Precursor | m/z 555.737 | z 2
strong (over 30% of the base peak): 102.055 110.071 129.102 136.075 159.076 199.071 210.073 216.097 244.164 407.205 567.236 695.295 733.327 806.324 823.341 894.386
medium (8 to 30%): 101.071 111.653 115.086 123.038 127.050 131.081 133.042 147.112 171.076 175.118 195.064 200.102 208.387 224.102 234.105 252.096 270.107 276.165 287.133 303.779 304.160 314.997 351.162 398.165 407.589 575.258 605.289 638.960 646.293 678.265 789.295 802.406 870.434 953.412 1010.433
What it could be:
  ESAQQC[+57.0215]MTR [high]
Modifications: carbamidomethylation on C6
Molecular formula: C41H71N15O17S2
Intensity explained: 35%
Bonds covered: 6 of 8
Precursor neutral mass: 1109.459 Da
Stretches of unproven order: E1-S2, A3-Q4
Ions assigned: 695.30 y5+, 567.24 y4+, 806.32 y6-NH3+, 894.39 y7+, 407.21 y3+, 102.06 a1+, 199.07 b2-H2O+, 270.11 b3-H2O+, 133.04 imm C(cam), 175.12 y1+, 101.07 imm Q, 276.17 y2+, 678.27 y5-NH3+, 287.13 internal SAQ, 398.17 b4-H2O+

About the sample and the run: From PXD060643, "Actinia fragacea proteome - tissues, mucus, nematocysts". Species of origin: Actinia fragacea. The peptides result from digestion with trypsin. Fragmentation: HCD; instrument: Q Exactive HF.